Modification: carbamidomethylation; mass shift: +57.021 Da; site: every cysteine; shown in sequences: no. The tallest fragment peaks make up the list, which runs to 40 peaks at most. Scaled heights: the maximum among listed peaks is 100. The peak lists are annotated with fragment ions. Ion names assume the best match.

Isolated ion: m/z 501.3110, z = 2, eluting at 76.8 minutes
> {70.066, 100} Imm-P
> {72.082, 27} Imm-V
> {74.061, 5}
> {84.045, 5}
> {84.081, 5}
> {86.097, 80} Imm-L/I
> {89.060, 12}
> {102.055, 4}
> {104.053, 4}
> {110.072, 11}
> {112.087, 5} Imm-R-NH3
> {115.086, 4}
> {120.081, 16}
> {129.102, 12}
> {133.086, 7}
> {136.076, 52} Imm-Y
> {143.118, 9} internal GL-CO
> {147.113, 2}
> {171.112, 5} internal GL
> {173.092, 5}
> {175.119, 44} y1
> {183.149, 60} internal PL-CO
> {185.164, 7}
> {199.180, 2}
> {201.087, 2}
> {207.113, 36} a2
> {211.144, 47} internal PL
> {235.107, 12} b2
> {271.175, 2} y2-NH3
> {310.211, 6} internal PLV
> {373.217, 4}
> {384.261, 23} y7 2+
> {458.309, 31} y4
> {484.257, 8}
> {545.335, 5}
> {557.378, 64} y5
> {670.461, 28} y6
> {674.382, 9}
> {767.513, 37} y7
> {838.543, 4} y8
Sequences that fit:
  YAPLVGLLR - firm
Modified residues: none; Formula: C48H80N12O11; Explained intensity: 84%; Bond coverage: 6 of 8; Source protein: L-seryl-tRNA(Sec) selenium transferase (selA, Q1D729); Location: 134-142; Stretches of unproven order: G6-L8

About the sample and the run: Origin (species): Myxococcus xanthus DK 1622. Conditions of this sample: strain: DK1622 derivative. Protease: trypsin. Analysis was carried out on Q Exactive.